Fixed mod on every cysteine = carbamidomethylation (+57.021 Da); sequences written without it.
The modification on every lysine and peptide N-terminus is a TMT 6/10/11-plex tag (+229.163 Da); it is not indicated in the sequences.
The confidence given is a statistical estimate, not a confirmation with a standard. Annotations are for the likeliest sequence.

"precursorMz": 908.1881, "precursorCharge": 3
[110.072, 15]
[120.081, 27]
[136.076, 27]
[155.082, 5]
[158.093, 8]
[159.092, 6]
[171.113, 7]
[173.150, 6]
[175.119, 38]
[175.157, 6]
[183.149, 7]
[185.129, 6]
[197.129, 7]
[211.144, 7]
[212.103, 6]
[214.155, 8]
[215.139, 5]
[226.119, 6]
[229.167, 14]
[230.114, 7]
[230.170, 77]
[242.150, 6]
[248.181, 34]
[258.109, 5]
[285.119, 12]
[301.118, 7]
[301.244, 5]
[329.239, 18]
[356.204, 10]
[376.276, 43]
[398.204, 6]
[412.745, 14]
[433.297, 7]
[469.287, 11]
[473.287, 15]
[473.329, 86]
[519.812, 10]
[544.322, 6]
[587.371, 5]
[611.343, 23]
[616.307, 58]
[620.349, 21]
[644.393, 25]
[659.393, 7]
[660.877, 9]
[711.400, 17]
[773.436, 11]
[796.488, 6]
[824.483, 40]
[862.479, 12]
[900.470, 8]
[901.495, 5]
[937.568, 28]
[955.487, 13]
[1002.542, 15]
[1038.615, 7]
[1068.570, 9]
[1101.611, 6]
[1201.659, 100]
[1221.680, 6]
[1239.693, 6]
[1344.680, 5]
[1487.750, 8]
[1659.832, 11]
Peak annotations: y1+ (376.276); y2+ (473.329); y3+ (587.371); y4+ (644.393); y5+ (773.436); y6+ (901.495); y7+ (1002.542); y8+ (1101.611); b1+ (329.239); b5+ (711.400); b6+ (824.483); b7+ (937.568); b8+ (1038.615); b10+ (1239.693); b10-H2O+ (1221.680); a1+ (301.244); a6+ (796.488); tag ion (230.170)
Sequence: VPNNGIITNSVVALVTQEGNPK - almost certain
PTMs: only the fixed ones | Theoretical neutral mass: 2721.5431 Da | Precursor mass error: -0.2 ppm | Bonds covered: 14 of 21 | Measured neutral mass: 2721.542 Da

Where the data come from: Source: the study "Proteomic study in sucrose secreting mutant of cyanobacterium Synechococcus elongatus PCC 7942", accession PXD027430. Taxon: Synechococcus elongatus PCC 7942 = FACHB-805. Recorded for this sample: strain: PCC 7942. Proteolytic enzyme: trypsin. The instrument in this experiment was Q Exactive HF.